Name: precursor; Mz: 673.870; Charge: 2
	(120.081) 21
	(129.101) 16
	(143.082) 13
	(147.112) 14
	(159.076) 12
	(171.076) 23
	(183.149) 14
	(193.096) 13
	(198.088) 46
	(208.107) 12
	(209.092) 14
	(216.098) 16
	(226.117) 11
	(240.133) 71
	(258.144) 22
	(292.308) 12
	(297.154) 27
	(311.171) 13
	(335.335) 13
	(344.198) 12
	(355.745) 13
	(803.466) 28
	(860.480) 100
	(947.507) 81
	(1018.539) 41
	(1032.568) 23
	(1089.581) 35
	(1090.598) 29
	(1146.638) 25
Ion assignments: 147.11: y1 +K, 860.48: y7, 947.51: y8 +S, 1018.54: y9 +A, 1089.58: y10 +A, 159.08: b2 +AS, 258.14: b3 +V, 129.10: y1-H2O, 240.13: b3-H2O, 311.17: b4-H2O, 143.08: int(AA), 120.08: Imm-F
Top hit: ASVAASPFVE(+57.02)ALK (confidence 70%) / something else (confidence 30%)
Observed mass: 1345.725 Da

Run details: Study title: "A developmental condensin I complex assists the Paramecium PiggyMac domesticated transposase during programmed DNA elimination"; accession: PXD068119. Source organism: Paramecium tetraurelia. Cleaved with trypsin. Note that the instrument was timsTOF Pro 2.